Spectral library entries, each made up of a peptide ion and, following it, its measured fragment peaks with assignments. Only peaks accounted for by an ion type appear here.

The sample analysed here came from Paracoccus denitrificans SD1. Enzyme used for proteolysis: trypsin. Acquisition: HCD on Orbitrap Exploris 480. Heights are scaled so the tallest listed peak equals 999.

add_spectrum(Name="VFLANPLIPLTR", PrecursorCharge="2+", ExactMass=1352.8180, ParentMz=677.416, masses=np.array([120.081, 157.134, 175.119, 183.149, 185.129, 186.088, 211.144, 219.149, 233.165, 247.144, 261.160, 299.171, 324.227, 325.186, 332.198, 360.228, 396.223, 403.270, 405.265, 431.267, 438.273, 446.239, 462.285, 469.277, 486.304, 517.314, 528.282, 545.308, 599.388, 712.471, 792.499, 809.523, 906.545, 923.567, 994.604, 1107.687]), heights=np.array([248, 11, 82, 24, 50, 25, 36, 299, 44, 526, 67, 90, 23, 26, 42, 221, 19, 13, 85, 42, 12, 32, 25, 38, 434, 13, 48, 36, 93, 55, 19, 999, 12, 331, 321, 144]), assignment=["imm(F)", "int LA-28", "y1", "int PL-28", "int LA", "int AN", "int PL", "a2", "int FL-28", "b2", "int FL", "int LAN", "int PLI", "int NPL", "int FLA", "b3", "int LANP", "a4", "y7^2", "b4", "int NPLI", "int FLAN", "y8^2", "y4-17", "y4", "a5", "b5-17", "b5", "y5", "y6", "y7-17", "y7", "y8-17", "y8", "y9", "y10"])
Match probability: 99%

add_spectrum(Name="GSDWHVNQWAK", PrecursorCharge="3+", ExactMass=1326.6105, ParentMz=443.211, masses=np.array([101.071, 110.072, 117.066, 127.051, 129.102, 130.086, 145.061, 147.113, 159.092, 175.071, 200.139, 203.066, 209.139, 218.150, 237.134, 242.076, 243.109, 324.146, 342.177, 404.229, 433.222, 437.209, 439.173, 526.261, 532.287, 534.772, 538.239, 583.773, 592.286, 635.800, 646.330, 745.399, 882.455]), heights=np.array([79, 647, 999, 225, 551, 381, 664, 521, 842, 196, 94, 180, 102, 411, 91, 148, 105, 271, 85, 294, 88, 165, 467, 406, 99, 657, 113, 163, 555, 81, 501, 641, 351]), assignment=["imm(Q)", "imm(H)", "a2", "b2-18", "y1-18", "y1-17", "b2", "y1", "imm(W)", "int SD-28", "y2-18", "int SD", "int HV-28", "y2", "int HV", "b3-18", "int NQ", "int WH", "int VNQ", "y3", "y7-17^2", "prec-18^3", "int DWH", "y8-17^2", "y4", "y8^2", "int DWHV", "y9-17^2", "y9^2", "y10^2", "y5", "y6", "y7"])
Match probability: 99%

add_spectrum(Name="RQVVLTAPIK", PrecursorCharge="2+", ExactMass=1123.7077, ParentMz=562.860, masses=np.array([84.045, 84.081, 86.097, 101.071, 101.107, 129.102, 130.086, 147.113, 183.149, 185.164, 211.144, 213.158, 260.197, 339.240, 340.215, 349.222, 357.249, 375.734, 384.739, 428.285, 433.267, 483.305, 529.331, 553.855, 554.351, 596.391, 679.425, 697.437, 740.476, 751.453, 768.471, 950.613, 968.617, 978.609]), heights=np.array([13, 130, 319, 14, 13, 265, 298, 681, 237, 53, 174, 15, 50, 44, 148, 69, 566, 327, 56, 104, 49, 52, 21, 54, 102, 75, 108, 178, 278, 53, 999, 286, 19, 301]), assignment=["imm(Q-17)", "imm(K-17)", "imm(L/I)", "imm(Q)", "imm(K)", "y1-18", "y1-17", "y1", "int PI-28", "int VL-28", "int PI", "int VL", "y2", "y3-18", "b6-18^2", "b6^2", "y3", "b7-18^2", "b7^2", "y4", "b8^2", "b4", "y5", "prec-18^2", "prec-17^2", "b5", "b6-18", "b6", "a7", "b7-17", "b7", "y9-18", "y9", "b9"])
Match probability: 99%

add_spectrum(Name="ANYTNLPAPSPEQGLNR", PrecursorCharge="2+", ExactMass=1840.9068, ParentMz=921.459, masses=np.array([136.076, 175.119, 186.087, 216.098, 228.134, 265.118, 278.113, 289.161, 299.171, 329.182, 349.150, 361.150, 379.161, 432.188, 433.171, 450.196, 459.267, 492.246, 499.256, 546.230, 547.217, 564.239, 583.302, 587.328, 639.844, 649.329, 659.315, 660.299, 677.325, 813.420, 828.390, 845.415, 900.457, 997.505, 1068.543, 1148.573, 1165.596, 1278.681, 1392.727, 1493.771]), heights=np.array([25, 16, 58, 28, 14, 12, 12, 15, 10, 24, 42, 27, 39, 26, 12, 24, 20, 18, 31, 35, 28, 28, 40, 28, 19, 26, 25, 85, 160, 63, 10, 13, 12, 252, 52, 33, 999, 66, 47, 23]), assignment=["imm(Y)", "y1", "b2", "int TN", "int NL", "int YT", "int NY", "y2", "int QGL", "int TNL", "b3", "int NYT-18", "int NYT", "b4-18", "b4-17", "b4", "y4", "int YTNL", "y9^2", "b5-18", "b5-17", "b5", "y11^2", "y5", "y12^2", "a6", "b6-18", "b6-17", "b6", "y7", "b8-17", "b8", "y8", "y9", "y10", "y11-17", "y11", "y12", "y13", "y14"])
Match probability: 99%